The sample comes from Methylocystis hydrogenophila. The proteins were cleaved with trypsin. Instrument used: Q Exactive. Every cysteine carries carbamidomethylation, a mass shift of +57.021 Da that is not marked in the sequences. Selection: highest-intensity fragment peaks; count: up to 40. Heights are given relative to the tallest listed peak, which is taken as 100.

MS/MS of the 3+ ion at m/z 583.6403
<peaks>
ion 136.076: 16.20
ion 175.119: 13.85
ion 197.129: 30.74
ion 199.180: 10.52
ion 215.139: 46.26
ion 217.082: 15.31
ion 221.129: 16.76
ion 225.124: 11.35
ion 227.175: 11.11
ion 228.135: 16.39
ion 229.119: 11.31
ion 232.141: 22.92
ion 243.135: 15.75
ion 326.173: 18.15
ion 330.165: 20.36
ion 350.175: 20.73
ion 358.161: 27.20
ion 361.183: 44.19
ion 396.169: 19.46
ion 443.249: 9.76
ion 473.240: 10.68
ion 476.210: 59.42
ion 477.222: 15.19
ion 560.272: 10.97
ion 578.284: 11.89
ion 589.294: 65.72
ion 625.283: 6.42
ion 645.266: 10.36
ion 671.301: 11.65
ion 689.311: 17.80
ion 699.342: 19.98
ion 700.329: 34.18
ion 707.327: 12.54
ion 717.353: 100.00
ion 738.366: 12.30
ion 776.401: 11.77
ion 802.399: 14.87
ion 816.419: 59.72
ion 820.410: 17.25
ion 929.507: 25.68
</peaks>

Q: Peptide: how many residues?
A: Residues: 15.

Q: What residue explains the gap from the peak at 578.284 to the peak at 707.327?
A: With a residue mass of 129.043, glutamate (E) matches the gap of 129.043.

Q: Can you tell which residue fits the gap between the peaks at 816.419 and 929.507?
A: Gap: 113.088 | Match: leucine or isoleucine (L/I) | Residue mass: 113.084

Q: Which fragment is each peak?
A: 175.119 = y1+, 232.141 = y2+, 361.183 = y3+, 476.210 = y4+, 589.294 = y5+, 717.353 = y6+, 816.419 = y7+, 929.507 = y8+, 243.135 = b2+, 578.284 = b5+, 707.327 = b6+, 820.410 = b7+, 699.342 = y6-H2O+, 700.329 = y6-NH3+, 350.175 = y6-H2O++, 225.124 = b2-H2O+, 326.173 = b3-H2O+, 473.240 = b4-H2O+, 560.272 = b5-H2O+, 689.311 = b6-H2O+, 802.399 = b7-H2O+, 215.139 = a2+, 199.180 = int. LL-CO, 217.082 = int. SE, 227.175 = int. LL, 228.135 = int. VQ, 229.119 = int. ID, 330.165 = int. SEL, 358.161 = int. IDE, 443.249 = int. SELL

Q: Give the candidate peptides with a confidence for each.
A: {"EITFSELLVQIDEGR": "almost certain, 99%"}

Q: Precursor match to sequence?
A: theoretical_mz=583.6404; error=-0.1 ppm.

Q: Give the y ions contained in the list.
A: y1, y2, y3, y4, y5, y6, y7 and y8.

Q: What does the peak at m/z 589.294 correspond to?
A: For m/z 589.294, the assignment is y5+: the last 5 residues (IDEGR), charge 1+.

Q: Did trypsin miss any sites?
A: Count: 0.